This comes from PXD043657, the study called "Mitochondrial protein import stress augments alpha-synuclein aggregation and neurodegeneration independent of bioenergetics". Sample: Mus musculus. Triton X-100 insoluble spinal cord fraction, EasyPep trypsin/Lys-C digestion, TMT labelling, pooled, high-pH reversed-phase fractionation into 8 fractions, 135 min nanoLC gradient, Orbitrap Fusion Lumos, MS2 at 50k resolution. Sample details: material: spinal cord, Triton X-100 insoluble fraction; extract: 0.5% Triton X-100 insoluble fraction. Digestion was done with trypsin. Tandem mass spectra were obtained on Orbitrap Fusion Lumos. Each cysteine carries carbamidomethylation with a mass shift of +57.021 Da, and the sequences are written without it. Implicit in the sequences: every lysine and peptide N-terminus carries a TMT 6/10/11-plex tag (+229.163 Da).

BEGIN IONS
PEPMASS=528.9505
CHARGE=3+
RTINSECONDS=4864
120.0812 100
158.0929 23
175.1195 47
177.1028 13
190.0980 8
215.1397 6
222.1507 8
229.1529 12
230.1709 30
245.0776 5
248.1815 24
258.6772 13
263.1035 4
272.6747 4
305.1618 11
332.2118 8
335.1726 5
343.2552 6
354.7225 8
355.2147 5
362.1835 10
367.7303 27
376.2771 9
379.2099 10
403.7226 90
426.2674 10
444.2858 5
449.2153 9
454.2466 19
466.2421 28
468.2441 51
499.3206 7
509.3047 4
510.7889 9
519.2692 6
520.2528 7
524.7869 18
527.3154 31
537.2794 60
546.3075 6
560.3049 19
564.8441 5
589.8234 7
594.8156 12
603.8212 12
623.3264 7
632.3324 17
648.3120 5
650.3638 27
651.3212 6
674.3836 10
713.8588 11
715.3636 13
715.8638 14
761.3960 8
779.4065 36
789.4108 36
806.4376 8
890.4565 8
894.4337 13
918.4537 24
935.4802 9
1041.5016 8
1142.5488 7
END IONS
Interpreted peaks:
  175.1195 y1 +R
  379.2099 y3 +GF
  466.2421 y4 +S
  537.2794 y5 +A
  650.3638 y6 +I
  779.4065 y7 +E
  894.4337 y8 +D
  1041.5016 y9 +F
  1142.5488 y10 +T
  222.1507 b2^2 +GR
  272.6747 b3^2 +T
  806.4376 b5 +FD
  403.7226 b5^2
  935.4802 b6 +E
  468.2441 b6^2
  524.7869 b7^2 +I
  560.3049 b8^2 +A
  603.8212 b9^2 +S
  632.3324 b10^2 +G
  158.0929 y1-NH3
  305.1618 y2-NH3
  362.1835 y3-NH3
  449.2153 y4-NH3
  519.2692 y5-H2O
  520.2528 y5-NH3
  761.3960 y7-H2O
  426.2674 b2-NH3
  527.3154 b3-NH3
  674.3836 b4-NH3
  789.4108 b5-NH3
  918.4537 b6-NH3
  594.8156 b9-H2O^2
  623.3264 b10-H2O^2
  245.0776 internal DE
  263.1035 internal FD
  120.0812 imm(F)
  230.1709 intact tag
Candidates:
* GRTFDEIASGFR 0.99
Modified residues: only the fixed ones | Molecular formula: C67[13C]4H110N19[15N]O21 | Explained intensity: 76% | Bond coverage: 10 of 11 | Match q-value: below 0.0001 | Protein match: Solute carrier family 2, facilitated glucose transporter member 1 (Slc2a1, P17809) | Taxon: Mus musculus | Stretches of unproven order: G1-R2